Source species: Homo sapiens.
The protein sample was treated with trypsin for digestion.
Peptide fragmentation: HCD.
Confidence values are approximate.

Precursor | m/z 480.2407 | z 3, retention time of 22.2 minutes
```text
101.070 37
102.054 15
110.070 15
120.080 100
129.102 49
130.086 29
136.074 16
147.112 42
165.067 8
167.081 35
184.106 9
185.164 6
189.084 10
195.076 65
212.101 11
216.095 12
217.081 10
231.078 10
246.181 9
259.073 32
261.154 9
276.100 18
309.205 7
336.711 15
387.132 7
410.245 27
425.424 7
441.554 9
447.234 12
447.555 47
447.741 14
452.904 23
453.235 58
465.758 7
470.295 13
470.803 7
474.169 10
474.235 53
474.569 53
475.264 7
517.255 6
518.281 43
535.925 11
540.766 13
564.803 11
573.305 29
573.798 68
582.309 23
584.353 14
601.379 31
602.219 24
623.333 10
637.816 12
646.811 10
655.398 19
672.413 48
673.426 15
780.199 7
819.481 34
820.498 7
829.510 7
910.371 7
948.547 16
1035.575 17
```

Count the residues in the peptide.
12 amino acid residues.

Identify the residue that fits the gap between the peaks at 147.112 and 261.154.
The two peaks differ by 114.042; this matches asparagine (N), residue mass 114.043.

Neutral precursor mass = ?
It is 1437.700 Da, since (m/z − 1.00728) × 3 gives that value.

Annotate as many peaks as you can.
147.112 y1+ +K; 261.154 y2+ +N; 601.379 y5+ +ARL; 672.413 y6+ +A; 336.711 y6++; 819.481 y7+ +F; 410.245 y7++; 518.281 y9++ +SE; 582.309 y10++ +Q; 276.100 b2+ +QM(ox); 646.811 b11++; 129.102 y1-H2O+; 130.086 y1-NH3+; 584.353 y5-NH3+; 655.398 y6-NH3+; 465.758 y8-H2O++; 573.305 y10-H2O++; 573.798 y10-NH3++; 212.101 b2-CH4SO+; 259.073 b2-NH3+; 387.132 b3-NH3+; 474.169 b4-NH3+; 602.219 b5-H2O+; 101.070 a1+; 474.235 precursor-H2O+++; 474.569 precursor-NH3+++; 216.095 int. QS; 217.081 int. SE; 102.054 Imm-E; 120.080 Imm-F

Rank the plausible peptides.
QM(ox)QSEFAARLNK (prob. 0.99)

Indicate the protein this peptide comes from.
Golgin subfamily A member 5 (GOLGA5, Q8TBA6), residues 370 to 381.

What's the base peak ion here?
You are looking at Imm-F at m/z 120.080, which corresponds to the immonium ion of phenylalanine.